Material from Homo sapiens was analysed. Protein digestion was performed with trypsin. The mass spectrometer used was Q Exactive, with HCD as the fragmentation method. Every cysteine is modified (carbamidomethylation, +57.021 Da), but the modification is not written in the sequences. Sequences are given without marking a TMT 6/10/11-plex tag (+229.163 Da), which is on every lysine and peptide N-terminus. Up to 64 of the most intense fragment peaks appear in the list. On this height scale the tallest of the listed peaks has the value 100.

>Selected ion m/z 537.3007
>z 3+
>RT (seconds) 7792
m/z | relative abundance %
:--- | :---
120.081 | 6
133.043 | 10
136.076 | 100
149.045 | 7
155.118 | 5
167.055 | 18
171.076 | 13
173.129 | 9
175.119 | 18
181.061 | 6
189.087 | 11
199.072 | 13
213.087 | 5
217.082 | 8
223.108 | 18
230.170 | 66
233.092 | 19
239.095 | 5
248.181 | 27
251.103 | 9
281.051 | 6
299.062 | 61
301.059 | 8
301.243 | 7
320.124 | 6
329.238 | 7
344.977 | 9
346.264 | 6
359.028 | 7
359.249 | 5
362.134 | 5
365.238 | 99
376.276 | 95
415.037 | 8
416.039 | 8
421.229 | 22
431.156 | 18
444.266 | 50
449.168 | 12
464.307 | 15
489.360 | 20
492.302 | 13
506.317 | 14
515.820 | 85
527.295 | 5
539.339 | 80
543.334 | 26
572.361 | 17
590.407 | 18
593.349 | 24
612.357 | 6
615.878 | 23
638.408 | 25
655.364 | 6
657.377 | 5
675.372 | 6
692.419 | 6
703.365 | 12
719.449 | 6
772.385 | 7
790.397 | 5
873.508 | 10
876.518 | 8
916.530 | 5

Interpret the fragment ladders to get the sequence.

The neutral mass is 1608.880 Da for the 3+ precursor at m/z 537.3007.

In the y series, reading runs from the C-terminus and begins at water plus a proton (19.018):
y1 376.276: +357.258 = K(+229.16)
y2 489.360: +113.084 = L/I
y3 590.407: +101.047 = T
y4 719.449: +129.042 = E
Between the last y ion and the whole peptide (MH+): 890.44 = a gap, left open

b-ion series, N-terminus onward, starting at 1.007 (a proton):
b1 329.238: +328.231 = V with the terminal +229.16
b2 444.266: +115.028 = D
b3 543.334: +99.068 = V
b4 703.365: +160.031 = C(+57.02)
b5 790.397: +87.032 = S

Joining the ladders at b 790.397 and y 719.449: 101.05 = T

The match is the peptide VDVCSTETLK. Its calculated mass is 1608.880 Da. The steps do not tell L from I, so the letters chosen there are not shown by the ladders.

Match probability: 99%
Matched peaks:
- 376.276: y1 +K
- 489.360: y2 +L
- 590.407: y3 +T
- 719.449: y4 +E
- 329.238: b1 +V
- 444.266: b2 +D
- 543.334: b3 +V
- 703.365: b4 +C
- 790.397: b5 +S
- 359.249: y1-NH3
- 772.385: b5-H2O
- 301.243: a1
- 675.372: a4
- 133.043: immonium C(cam)
- 230.170: intact tag